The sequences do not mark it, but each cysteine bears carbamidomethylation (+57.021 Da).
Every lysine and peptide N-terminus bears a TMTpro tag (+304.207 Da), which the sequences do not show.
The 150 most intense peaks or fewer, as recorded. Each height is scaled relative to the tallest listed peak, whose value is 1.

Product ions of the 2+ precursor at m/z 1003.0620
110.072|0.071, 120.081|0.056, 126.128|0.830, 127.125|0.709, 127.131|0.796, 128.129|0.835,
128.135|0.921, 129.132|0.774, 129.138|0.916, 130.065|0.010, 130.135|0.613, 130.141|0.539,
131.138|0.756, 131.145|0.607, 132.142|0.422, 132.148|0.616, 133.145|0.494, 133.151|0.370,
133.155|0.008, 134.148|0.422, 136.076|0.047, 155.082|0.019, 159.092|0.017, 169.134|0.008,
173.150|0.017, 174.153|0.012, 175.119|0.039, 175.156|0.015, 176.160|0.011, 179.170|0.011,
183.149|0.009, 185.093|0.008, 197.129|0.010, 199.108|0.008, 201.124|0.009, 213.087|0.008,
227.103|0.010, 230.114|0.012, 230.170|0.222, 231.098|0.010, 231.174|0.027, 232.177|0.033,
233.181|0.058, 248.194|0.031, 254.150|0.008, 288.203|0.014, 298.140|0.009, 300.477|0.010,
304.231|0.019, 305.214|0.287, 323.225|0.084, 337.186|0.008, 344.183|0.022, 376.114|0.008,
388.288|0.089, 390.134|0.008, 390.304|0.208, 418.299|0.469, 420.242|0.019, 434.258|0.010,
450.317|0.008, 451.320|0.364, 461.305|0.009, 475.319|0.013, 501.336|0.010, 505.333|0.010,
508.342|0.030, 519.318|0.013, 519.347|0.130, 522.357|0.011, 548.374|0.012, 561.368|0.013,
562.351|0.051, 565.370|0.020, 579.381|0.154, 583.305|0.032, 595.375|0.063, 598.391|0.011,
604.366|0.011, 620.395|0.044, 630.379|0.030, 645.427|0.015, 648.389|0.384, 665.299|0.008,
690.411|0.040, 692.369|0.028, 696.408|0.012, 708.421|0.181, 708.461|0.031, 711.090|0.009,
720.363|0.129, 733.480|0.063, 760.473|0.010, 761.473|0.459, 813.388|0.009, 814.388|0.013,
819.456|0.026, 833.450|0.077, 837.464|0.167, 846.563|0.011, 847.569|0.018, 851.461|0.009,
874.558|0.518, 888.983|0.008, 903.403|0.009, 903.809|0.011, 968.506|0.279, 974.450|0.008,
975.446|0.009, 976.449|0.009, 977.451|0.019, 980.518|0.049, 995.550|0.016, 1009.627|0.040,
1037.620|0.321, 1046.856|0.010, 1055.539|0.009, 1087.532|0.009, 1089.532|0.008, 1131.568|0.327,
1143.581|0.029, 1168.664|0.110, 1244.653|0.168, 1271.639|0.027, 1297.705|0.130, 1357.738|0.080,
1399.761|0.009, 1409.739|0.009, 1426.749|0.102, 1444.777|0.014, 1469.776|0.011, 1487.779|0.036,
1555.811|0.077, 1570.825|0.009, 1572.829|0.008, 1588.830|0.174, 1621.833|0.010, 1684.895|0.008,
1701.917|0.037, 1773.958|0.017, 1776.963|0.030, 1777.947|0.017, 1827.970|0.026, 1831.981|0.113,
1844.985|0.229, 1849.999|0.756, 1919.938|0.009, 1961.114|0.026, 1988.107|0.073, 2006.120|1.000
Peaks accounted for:
y(1)+ +K: 451.320
y(2)+ +Q: 579.381
y(3)+ +E: 708.421
y(4)+ +E: 837.464
y(5)+ +M: 968.506
y(6)+ +Y: 1131.568
y(7)+ +L: 1244.653
y(8)+ +L: 1357.738
b(1)+ +I: 418.299
b(2)+ +T: 519.347
b(3)+ +E: 648.389
b(4)+ +L: 761.473
b(5)+ +L: 874.558
b(6)+ +Y: 1037.620
b(7)+ +M: 1168.664
b(8)+ +E: 1297.705
b(9)+ +E: 1426.749
y(2)-H2O+: 561.368
y(2)-NH3+: 562.351
y(3)-H2O+: 690.411
y(4)-H2O+: 819.456
b(2)-H2O+: 501.336
b(3)-H2O+: 630.379
a(1)+: 390.304
a(3)+: 620.395
a(4)+: 733.480
a(5)+: 846.563
a(6)+: 1009.627
internal-TE-H2O: 213.087
internal-TE: 231.098
internal-TEL: 344.183
internal-MEE: 390.134
Imm-Y: 136.076
intact tag: 305.214
tag reporter: 126.128
tag reporter: 127.125
tag reporter: 127.131
tag reporter: 128.129
tag reporter: 128.135
tag reporter: 129.132
tag reporter: 129.138
tag reporter: 130.135
tag reporter: 130.141
tag reporter: 131.138
tag reporter: 131.145
tag reporter: 132.142
tag reporter: 132.148
tag reporter: 133.145
tag reporter: 133.151
tag reporter: 133.155
tag reporter: 134.148
Best match: ITELLYMEEQK
Confidence in the match: 99%
Runners-up: nothing close
Formula: C78[13C]14H151N15[15N]4O27S; Monoisotopic mass: 2004.1099 Da; Mass error: -0.2 ppm; Intensity explained: 78%; Source protein: Leucine-rich PPR motif-containing protein, mitochondrial (LRPPRC, A0A9F2NB06); Order not shown by the fragments: none

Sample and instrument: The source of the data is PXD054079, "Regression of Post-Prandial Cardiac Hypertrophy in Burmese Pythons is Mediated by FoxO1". Biological source: Python bivittatus. Recorded for this sample: material: heart ventricle tissue; mixed: pooled feeding timepoints (TMT multiplex). Digested with trypsin. Mass spectrometer: Q Exactive HF-X. Fragment peaks have been charge-reduced to 1+ wherever their charge could be determined.